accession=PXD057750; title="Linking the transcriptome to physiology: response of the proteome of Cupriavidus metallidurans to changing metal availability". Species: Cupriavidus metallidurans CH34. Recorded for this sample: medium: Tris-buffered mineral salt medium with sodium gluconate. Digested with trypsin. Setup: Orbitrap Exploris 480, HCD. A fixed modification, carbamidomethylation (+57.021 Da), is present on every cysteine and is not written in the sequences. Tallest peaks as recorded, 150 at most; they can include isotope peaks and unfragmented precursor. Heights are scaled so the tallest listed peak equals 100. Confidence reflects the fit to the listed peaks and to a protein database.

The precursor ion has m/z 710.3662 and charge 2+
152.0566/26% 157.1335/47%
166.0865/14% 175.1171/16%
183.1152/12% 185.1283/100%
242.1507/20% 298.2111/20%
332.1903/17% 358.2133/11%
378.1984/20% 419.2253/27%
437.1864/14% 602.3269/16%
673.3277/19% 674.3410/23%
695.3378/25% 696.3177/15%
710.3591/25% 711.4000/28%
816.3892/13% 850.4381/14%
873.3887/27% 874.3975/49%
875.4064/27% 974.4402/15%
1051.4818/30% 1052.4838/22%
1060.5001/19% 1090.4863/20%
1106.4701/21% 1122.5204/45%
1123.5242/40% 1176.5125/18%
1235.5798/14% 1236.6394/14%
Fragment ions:
mz,ion
157.13,a2
185.13,b2
298.21,b3
332.19,y3
419.23,y4
695.34,y6
1051.48,y9
1052.48,y9 M+1
1122.52,y10
1123.52,y10 M+1
1235.58,y11
Peptide: IAIANNQFESGQK - firm
Modified residues: none
Mass error: +1.7 ppm
Explained intensity: 44%
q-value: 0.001
Order not fixed by the main ion series: I1-A2, N5-Q7, F8-E9, G11-K13